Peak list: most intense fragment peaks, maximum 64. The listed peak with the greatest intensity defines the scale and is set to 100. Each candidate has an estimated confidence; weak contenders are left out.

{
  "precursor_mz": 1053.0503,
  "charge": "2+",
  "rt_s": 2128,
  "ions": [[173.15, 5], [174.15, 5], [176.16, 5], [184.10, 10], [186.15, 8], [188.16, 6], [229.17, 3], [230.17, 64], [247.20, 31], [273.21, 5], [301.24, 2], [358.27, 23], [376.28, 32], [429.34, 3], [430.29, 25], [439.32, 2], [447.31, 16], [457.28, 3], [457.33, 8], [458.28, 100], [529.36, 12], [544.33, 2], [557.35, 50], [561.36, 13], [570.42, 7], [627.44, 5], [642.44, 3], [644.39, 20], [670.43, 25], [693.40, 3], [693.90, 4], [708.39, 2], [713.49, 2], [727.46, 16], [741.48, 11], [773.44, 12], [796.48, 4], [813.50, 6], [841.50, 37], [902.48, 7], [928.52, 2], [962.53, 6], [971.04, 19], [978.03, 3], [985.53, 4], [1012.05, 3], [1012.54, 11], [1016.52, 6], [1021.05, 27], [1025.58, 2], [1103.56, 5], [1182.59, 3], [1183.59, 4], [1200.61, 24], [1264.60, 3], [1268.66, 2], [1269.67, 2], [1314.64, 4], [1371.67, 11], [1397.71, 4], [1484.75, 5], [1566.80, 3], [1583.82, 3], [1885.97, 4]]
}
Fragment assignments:
376.28  y1+ +K(tmt)
447.31  y2+ +A
561.36  y3+ +N
708.39  y4+ +M(ox)
1264.60  y9+
458.28  b1+ +(tmt)-K(succ)
557.35  b2+ +V
670.43  b3+ +L
727.46  b4+ +G
841.50  b5+ +N
1025.58  b7+ +PS
1268.66  b9+ +NE
1397.71  b10+ +E
358.27  y1-H2O+
544.33  y3-NH3+
644.39  y4-CH4SO+
773.44  y5-CH4SO+
902.48  y6-CH4SO+
1016.52  y7-CH4SO+
1103.56  y8-CH4SO+
1200.61  y9-CH4SO+
1314.64  y10-CH4SO+
1371.67  y11-CH4SO+
1484.75  y12-CH4SO+
1583.82  y13-CH4SO+
430.29  a1+
529.36  a2+
642.44  a3+
813.50  a5+
1021.05  p-CH4SO++
230.17  intact tag
1269.67  b9+ M+1
Hits:
- (tmt)-K(succ)VLGNPSNEEM(ox)NAK(tmt) (probable, 90%)
Calculated mass: 2104.0876 Da
Mass error: -0.7 ppm
Intensity explained: 74%
Bonds covered: 11 of 13
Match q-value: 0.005
Species: Mus musculus
Neutral mass: 2104.086 Da
Residues the ladder does not order: P6-S7, N8-E9

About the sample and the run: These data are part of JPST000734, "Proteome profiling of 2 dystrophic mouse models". organism=Mus musculus. Digestion enzyme: trypsin. Spectra were acquired by HCD fragmentation; the instrument was Q Exactive.